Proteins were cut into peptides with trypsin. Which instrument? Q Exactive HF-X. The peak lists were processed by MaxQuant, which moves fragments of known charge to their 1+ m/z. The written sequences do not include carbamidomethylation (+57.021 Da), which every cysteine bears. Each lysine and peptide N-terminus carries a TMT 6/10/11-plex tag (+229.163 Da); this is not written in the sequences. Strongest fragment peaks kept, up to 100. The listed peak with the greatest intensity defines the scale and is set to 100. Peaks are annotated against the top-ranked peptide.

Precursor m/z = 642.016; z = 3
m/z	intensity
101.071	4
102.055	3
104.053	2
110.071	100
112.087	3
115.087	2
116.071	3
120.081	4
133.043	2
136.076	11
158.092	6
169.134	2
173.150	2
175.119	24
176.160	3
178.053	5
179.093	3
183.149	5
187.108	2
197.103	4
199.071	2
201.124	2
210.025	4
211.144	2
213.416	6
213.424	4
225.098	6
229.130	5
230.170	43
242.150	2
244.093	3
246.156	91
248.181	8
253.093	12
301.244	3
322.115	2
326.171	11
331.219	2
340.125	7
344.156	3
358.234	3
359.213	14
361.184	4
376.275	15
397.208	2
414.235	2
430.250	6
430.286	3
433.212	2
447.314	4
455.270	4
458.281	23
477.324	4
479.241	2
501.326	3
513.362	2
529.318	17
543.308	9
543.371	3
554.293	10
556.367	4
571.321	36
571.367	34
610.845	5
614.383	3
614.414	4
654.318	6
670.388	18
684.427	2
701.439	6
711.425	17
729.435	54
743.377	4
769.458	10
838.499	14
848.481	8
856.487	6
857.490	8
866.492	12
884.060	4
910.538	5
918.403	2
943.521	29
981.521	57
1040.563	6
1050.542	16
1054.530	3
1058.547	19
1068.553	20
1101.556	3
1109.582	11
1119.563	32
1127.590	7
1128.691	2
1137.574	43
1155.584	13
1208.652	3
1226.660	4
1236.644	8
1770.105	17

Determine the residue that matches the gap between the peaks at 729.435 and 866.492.
Delta = 137.057; match: histidine (H) (residue mass 137.059).

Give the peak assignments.
175.12 [y1 +R]; 246.16 [y2 +A]; 361.18 [y3 +D]; 571.32 [y5 +PL]; 670.39 [y6 +V]; 769.46 [y7 +V]; 856.49 [y8 +S]; 943.52 [y9 +S]; 1058.55 [y10 +D]; 359.21 [b1 +E]; 458.28 [b2 +V]; 571.37 [b3 +L]; 729.44 [b5 +AS]; 866.49 [b6 +H]; 981.52 [b7 +D]; 1068.55 [b8 +S]; 1155.58 [b9 +S]; 158.09 [y1-NH3]; 229.13 [y2-NH3]; 344.16 [y3-NH3]; 554.29 [y5-NH3]; 711.43 [b5-H2O]; 848.48 [b6-H2O]; 1050.54 [b8-H2O]; 1137.57 [b9-H2O]; 1236.64 [b10-H2O]; 331.22 [a1]; 430.29 [a2]; 543.37 [a3]; 701.44 [a5]; 838.50 [a6]; 1040.56 [a8]; 1127.59 [a9]; 183.15 [int PL-CO]; 187.11 [int SV]; 197.10 [int SH-CO]; 211.14 [int PL]; 225.10 [int SH]; 253.09 [int HD]; 322.12 [int SHD-H2O]; 326.17 [int PLD]; 340.13 [int SHD]; 397.21 [int PLDA]; 102.06 [imm(E)]; 110.07 [imm(H)]; 112.09 [imm(R-NH3)]; 230.17 [tag ion]

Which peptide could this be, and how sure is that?
EVLASHDSSVVPLDAR - secure, 99%

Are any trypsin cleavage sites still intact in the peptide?
Count: 0.

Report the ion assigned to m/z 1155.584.
m/z 1155.584 is due to b9, that is, the first 9 residues (EVLASHDSS), charge 1+.

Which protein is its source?
Conserved oligomeric Golgi complex subunit 6 (COG6, Q9Y2V7), residues 451 to 466.

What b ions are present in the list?
b1, b2, b3, b5, b6, b7, b8 and b9.